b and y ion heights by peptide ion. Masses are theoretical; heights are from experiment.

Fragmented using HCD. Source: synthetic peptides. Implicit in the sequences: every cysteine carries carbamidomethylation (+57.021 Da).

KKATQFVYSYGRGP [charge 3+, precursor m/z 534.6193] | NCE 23
116.071 (3.2) y1
129.102 (5.4) b2++
173.092 (2.8) y2
257.197 (1.4) b2
275.143 (6.6) y5++
279.174 (0.9) b5++
318.659 (8.3) y6++
329.193 (1.0) y3
352.708 (16.3) b6++
386.215 (32.6) y4
400.190 (34.3) y7++
402.242 (70.5) b7++
429.282 (1.4) b4
449.725 (3.9) y8++
483.774 (35.6) b8++
523.259 (5.4) y9++
527.290 (17.9) b9++
549.278 (42.7) y5
557.341 (6.5) b5
608.822 (6.8) b10++
636.310 (74.2) y6
704.409 (17.1) b6
715.383 (2.6) b12++
737.378 (1.4) y13++
799.373 (100.0) y7
803.477 (25.2) b7
898.442 (7.9) y8
966.541 (4.0) b8
1045.510 (1.8) y9
1053.573 (1.4) b9

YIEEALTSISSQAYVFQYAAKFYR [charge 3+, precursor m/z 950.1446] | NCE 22
175.119 (1.7) y1
277.155 (26.9) b2
406.197 (16.4) b3
535.240 (16.6) b4
597.309 (3.1) y9++
606.277 (32.2) b5
719.361 (23.1) b6
755.420 (2.3) y6
763.893 (4.0) y12++
820.409 (15.6) b7
827.922 (5.8) y13++
871.438 (22.3) y14++
907.441 (6.4) b8
914.954 (67.4) y15++
918.483 (2.9) y7
971.497 (35.6) y16++
1015.013 (62.2) y17++
1020.525 (3.4) b9
1065.536 (100.0) y18++
1122.078 (43.5) y19++
1157.597 (26.0) y20++
1222.118 (19.2) y21++
1286.640 (43.5) y22++
1292.679 (2.7) y10

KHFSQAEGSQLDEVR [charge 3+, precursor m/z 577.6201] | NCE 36
175.119 (30.7) y1
266.161 (17.2) b2
274.187 (66.5) y2
350.182 (6.3) b6++
403.230 (52.6) y3
413.230 (14.5) b3
414.704 (6.2) b7++
443.214 (8.7) b8++
452.230 (3.3) y8++
486.730 (6.5) b9++
500.262 (8.0) b4
518.257 (100.0) y4
550.760 (2.0) b10++
628.320 (14.2) b5
631.341 (95.1) y5
699.357 (20.0) b6
759.400 (32.5) y6
828.400 (14.1) b7
846.432 (20.1) y7
885.421 (11.6) b8
903.453 (57.3) y8
972.453 (8.8) b9
1032.496 (13.6) y9
1100.512 (6.0) b10
1103.533 (8.8) y10

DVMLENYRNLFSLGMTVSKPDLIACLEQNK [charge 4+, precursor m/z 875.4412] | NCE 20
147.113 (9.3) y1
215.103 (17.2) b2
261.156 (15.0) y2
346.143 (14.5) b3
389.214 (9.1) y3
431.708 (13.7) y7++
459.227 (11.2) b4
518.257 (15.5) y4
624.806 (23.7) b10++
631.341 (17.9) y5
635.325 (9.3) y17+++
698.340 (9.8) b11++
702.031 (7.3) y19+++
714.879 (13.1) y12++
741.856 (25.4) b12++
758.395 (24.9) y13++
791.372 (31.0) y6
807.930 (22.2) y14++
826.909 (36.8) b14++
858.453 (75.5) y15++
862.409 (54.7) y7
879.785 (10.6) b23+++
892.429 (12.5) b15++
923.974 (38.5) y16++
952.484 (100.0) y17++
971.165 (10.3) y25+++
1009.026 (17.1) y18++
1037.517 (12.5) b27+++
1052.542 (43.9) y19++
1095.554 (20.7) y28+++
1148.577 (13.0) b20++
1182.619 (13.5) y21++
1206.090 (14.3) b21++
1239.640 (11.1) y22++
1248.604 (18.4) b10
1262.632 (19.1) b22++
1300.657 (9.6) y11
1319.174 (10.1) b23++

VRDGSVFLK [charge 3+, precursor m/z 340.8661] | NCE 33
147.113 (100.0) y1
186.106 (1.3) b3++
204.136 (5.9) y3++
256.177 (11.1) b2
260.197 (57.2) y2
371.204 (12.0) b3
407.265 (42.1) y3
428.225 (26.7) b4
461.261 (1.5) y8++
506.334 (6.1) y4
515.257 (88.6) b5
614.326 (8.8) b6

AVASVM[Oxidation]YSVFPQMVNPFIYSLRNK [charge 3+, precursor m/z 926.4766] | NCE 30
147.113 (4.3) y1
171.113 (41.7) b2
242.150 (19.2) b3
261.156 (4.6) y2
329.182 (20.3) b4
417.257 (4.9) y3
428.250 (9.9) b5
569.324 (23.9) y9++
575.286 (8.4) b6
617.373 (17.3) y5
626.346 (11.8) y10++
675.880 (4.8) y11++
741.400 (6.8) y12++
780.436 (41.7) y6
805.430 (5.9) y13++
853.956 (91.9) y14++
893.520 (10.9) y7
924.450 (5.6) b9
927.490 (100.0) y15++
977.024 (14.2) y16++
1020.540 (21.3) y17++
1040.589 (9.1) y8
1071.518 (12.5) b10
1102.072 (14.1) y18++
1137.641 (60.1) y9
1175.590 (18.0) y19++
1225.124 (6.9) y20++
1251.684 (44.6) y10
1268.640 (6.1) y21++
1350.753 (12.9) y11
1481.793 (10.2) y12
1706.905 (29.0) y14
1853.973 (3.8) y15

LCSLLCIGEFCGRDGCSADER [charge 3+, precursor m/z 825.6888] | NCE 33
175.119 (19.1) y1
274.122 (37.2) b2
304.162 (100.0) y2
361.154 (35.4) b3
419.188 (2.3) y3
474.238 (13.5) b4
561.733 (3.1) y10++
587.322 (3.4) b5
641.749 (1.6) y11++
747.353 (1.8) b6
779.804 (4.5) y13++
794.310 (15.1) y7
808.315 (31.1) y14++
864.857 (18.6) y15++
909.337 (3.9) y8
944.872 (38.2) y16++
993.420 (1.7) b17++
1001.414 (24.6) y17++
1057.956 (8.2) y18++
1101.472 (18.8) y19++

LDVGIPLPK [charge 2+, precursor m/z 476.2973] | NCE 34
147.113 (18.9) y1
229.118 (72.3) b2
244.166 (100.0) y2
328.187 (3.7) b3
385.208 (11.0) b4
454.302 (89.7) y4
567.386 (8.3) y5
595.345 (5.0) b6
624.408 (49.7) y6
723.476 (48.4) y7
838.503 (35.7) y8

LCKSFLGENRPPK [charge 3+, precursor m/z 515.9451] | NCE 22
147.113 (1.8) y1
244.166 (1.2) y2
274.122 (24.1) b2
306.185 (10.6) y5++
341.218 (4.3) y3
370.706 (1.7) y6++
375.204 (3.1) b6++
399.217 (7.3) y7++
402.217 (1.8) b3
455.759 (4.7) y8++
468.236 (3.2) b8++
489.249 (0.9) b4
529.293 (3.3) y9++
572.809 (31.1) y10++
603.308 (9.3) b10++
611.362 (6.9) y5
636.317 (3.3) b5
636.857 (100.0) y11++
651.835 (2.4) b11++
700.361 (1.5) b12++
716.872 (36.1) y12++
740.405 (2.6) y6
749.401 (2.9) b6
797.426 (10.0) y7
806.423 (1.2) b7
910.510 (1.2) y8
935.466 (2.6) b8

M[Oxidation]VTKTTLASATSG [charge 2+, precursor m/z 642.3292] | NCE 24
163.071 (34.1) y2
247.111 (16.2) b2
264.119 (57.0) y3
335.156 (10.9) y4
348.159 (7.0) b3
396.220 (2.3) b7++
422.188 (18.1) y5
431.739 (12.6) b8++
475.255 (45.1) b9++
476.254 (2.5) b4
510.773 (44.6) b10++
561.297 (100.0) b11++
577.301 (4.2) b5
604.813 (6.8) b12++
606.309 (3.0) y7
678.349 (5.8) b6
707.357 (2.1) y8
791.433 (20.1) b7
862.470 (39.0) b8
936.500 (2.5) y10
949.502 (21.1) b9
1020.539 (50.2) b10
1037.547 (10.8) y11
1121.587 (16.1) b11